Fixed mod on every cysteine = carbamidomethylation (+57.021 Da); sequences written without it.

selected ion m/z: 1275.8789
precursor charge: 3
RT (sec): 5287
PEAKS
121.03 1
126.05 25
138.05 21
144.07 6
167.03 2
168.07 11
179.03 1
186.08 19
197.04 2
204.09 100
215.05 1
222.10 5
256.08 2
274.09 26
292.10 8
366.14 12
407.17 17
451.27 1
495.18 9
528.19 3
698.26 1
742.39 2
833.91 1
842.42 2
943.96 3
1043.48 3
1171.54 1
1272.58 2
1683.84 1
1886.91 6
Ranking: {"LANLTQGEDQYYLR carrying about 2142 Da of N-glycan of unsettled composition": "fairly high"}
Fragment assignments: ox HexNAc fragment at 138.05, ox HexNAc fragment at 144.07, ox HexNAc-2H2O at 168.07, ox HexNAc-H2O at 186.08, ox HexNAc at 204.09, ox NeuAc-H2O at 274.09, ox NeuAc at 292.10, ox HexHexNAc at 366.14, y3 at 451.27, ox Hex2HexNAc at 528.19, y5 at 742.39, Y0++ at 842.42, Y1++ at 943.96, y8 at 1043.48, y9 at 1171.54, y10 at 1272.58, Y0 at 1683.84, Y1 at 1886.91

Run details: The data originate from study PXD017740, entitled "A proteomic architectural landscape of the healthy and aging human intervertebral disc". Sample organism: Homo sapiens. Recorded for this sample: material: intervertebral disc; extract: 4M guanidine hydrochloride extract, tryptic peptides; fraction: high pH reversed-phase fraction 2. enzyme=trypsin. Acquisition: HCD on Orbitrap Fusion Lumos.